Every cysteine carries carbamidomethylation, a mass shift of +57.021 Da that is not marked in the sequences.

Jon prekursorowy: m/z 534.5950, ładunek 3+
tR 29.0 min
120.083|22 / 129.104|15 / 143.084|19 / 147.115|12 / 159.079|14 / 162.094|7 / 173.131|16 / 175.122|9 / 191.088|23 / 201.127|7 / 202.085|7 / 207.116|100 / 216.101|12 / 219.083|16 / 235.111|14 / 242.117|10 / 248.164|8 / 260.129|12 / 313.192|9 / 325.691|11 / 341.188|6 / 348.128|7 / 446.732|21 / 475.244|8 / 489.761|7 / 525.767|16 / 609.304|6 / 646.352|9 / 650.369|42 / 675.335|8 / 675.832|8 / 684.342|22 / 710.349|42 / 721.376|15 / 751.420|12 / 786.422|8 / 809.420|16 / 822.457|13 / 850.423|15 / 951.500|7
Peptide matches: {"SFSNTNEATPYSKR": "90%"}
PTMs: none
Formula: C68H104N20O25
Calculated mass: 1600.7481 Da
Precursor error: +9.4 ppm
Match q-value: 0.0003
Protein match: Cell division protein FtsZ (ftsZ, A0AAW8R9A9)
Taxon: Carnobacterium divergens
Residues whose order the peaks leave open: S1-F2, S3-N6, P10-K13
Interpreted peaks:
imm F: 120.083
y(1)+: 175.122
int SN: 202.085
a(2)+: 207.116
int NT: 216.101
b(2)+: 235.111
y(5)++: 325.691
y(5)+: 650.369
y(12)-H2O++: 675.335
y(12)-NH3++: 675.832
y(12)++: 684.342
y(6)+: 751.420
y(7)+: 822.457
y(8)+: 951.500
Looks chimeric with: TGTVTM(+15.99)DVTK/2 at m/z 534.78, with y(1)+ 147.115, b(2)+ 159.079, y(2)+ 248.164, b(3)+ 260.129, y(5)+ 609.304, y(6)+ 710.349, y(7)+ 809.420

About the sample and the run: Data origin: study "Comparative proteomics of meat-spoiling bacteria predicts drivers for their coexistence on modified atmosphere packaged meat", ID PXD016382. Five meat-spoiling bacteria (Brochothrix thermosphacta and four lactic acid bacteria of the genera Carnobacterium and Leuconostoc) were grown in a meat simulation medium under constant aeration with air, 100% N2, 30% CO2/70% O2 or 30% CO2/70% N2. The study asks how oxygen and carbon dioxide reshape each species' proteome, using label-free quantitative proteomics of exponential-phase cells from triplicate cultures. Recorded for this sample: material: bacterial cells; medium: meat simulation medium; time: exponential growth phase. The digesting enzyme was trypsin. Mass spectrometer Q Exactive HF-X, fragmentation HCD.